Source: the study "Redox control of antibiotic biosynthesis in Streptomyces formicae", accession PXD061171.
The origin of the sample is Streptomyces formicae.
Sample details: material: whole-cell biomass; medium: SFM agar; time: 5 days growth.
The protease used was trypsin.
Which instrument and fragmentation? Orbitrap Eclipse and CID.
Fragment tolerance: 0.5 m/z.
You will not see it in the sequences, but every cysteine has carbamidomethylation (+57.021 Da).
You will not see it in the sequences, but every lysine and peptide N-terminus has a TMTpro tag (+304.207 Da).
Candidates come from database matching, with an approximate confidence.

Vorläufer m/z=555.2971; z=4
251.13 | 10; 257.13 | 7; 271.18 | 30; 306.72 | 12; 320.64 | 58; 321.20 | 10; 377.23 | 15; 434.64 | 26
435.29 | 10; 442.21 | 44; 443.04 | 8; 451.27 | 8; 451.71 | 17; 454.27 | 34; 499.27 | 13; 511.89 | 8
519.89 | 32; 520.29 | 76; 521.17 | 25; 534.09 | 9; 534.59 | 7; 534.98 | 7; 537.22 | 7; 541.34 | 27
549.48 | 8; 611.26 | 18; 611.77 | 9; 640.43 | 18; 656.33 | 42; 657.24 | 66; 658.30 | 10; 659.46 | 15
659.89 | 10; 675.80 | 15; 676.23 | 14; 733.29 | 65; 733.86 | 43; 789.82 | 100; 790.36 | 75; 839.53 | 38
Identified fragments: {"b2^2": 271.18, "b3^2": 320.64, "b4^2": 377.23, "b5^2": 434.64, "b1": 442.21, "b1 isotope": 443.04, "y7^2": 454.27, "b6^2": 499.27, "y8^2": 511.89, "b7^2": 534.59, "b2": 541.34, "y10^2": 611.26, "b3": 640.43, "b9^2": 656.33, "y5": 657.24, "y5 isotope": 658.30, "y11^2": 675.80, "y12^2": 733.29, "y13^2": 789.82, "y14^2": 839.53}
Matches:
  HVVIDEAQDLHPAQWR [high, 99%]
Modifications: only the fixed ones | Elemental formula: C93[13C]7H153N27[15N]2O28 | Precursor mass error: -1.0 ppm | Intensity explained: 61% | Bonds covered: 10 of 15 | Taxon: Streptomyces formicae | Precursor neutral mass: 2217.159 Da | Stretches of unproven order: L10-H11, P12-R16